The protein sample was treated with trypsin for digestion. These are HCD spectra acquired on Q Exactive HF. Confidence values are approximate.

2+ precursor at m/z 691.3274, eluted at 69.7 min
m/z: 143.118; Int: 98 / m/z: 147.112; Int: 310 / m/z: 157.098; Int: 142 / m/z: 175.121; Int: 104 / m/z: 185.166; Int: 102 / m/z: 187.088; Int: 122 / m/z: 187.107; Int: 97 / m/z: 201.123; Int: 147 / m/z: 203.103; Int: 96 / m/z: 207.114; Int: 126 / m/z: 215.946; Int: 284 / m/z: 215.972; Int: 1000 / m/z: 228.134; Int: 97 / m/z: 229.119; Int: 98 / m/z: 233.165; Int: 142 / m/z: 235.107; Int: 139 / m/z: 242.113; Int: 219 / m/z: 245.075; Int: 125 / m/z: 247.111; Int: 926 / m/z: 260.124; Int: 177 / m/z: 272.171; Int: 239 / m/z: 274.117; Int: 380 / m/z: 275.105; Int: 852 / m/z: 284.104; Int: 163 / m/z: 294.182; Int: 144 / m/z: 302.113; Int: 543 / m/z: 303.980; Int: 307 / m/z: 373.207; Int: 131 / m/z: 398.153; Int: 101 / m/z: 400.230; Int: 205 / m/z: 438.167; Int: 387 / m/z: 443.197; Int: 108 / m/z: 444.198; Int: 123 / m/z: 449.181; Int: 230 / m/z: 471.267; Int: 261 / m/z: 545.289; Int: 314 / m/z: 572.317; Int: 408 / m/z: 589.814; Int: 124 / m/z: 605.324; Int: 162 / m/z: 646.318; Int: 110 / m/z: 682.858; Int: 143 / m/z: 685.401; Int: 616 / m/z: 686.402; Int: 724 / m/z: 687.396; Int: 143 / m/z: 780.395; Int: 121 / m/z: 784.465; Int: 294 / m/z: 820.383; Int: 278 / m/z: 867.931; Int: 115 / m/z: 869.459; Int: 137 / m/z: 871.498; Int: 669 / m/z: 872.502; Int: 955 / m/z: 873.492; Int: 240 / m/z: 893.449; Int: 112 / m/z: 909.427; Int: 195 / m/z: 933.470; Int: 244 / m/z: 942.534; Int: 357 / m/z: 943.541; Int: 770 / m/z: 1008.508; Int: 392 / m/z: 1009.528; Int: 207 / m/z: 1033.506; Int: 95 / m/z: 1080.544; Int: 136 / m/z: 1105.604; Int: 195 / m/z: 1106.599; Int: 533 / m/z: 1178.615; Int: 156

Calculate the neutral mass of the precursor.
The calculation (m/z − 1.00728) × 2 returns 1380.640 Da.

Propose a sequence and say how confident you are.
{"DWFIQM[Oxidation]PTEAK": 0.99}

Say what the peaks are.
147.112 y1+ +K | 545.289 y5+ | 820.383 y7+ +QM[Oxidation] | 933.470 y8+ +I | 1080.544 y9+ +F | 302.113 b2+ +DW | 449.181 b3+ +F | 201.123 y2-NH3+ | 284.104 b2-H2O+ | 274.117 a2+

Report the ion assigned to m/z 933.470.
m/z: 933.470 | Ion: y8+ | Description: the last 8 residues (IQMPTEAK), charge 1+

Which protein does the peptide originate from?
Microtubule-associated protein (MAP2, F1MEW3), residues 429 to 439.

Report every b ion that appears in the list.
b2 and b3.

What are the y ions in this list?
y1, y5, y7, y8 and y9.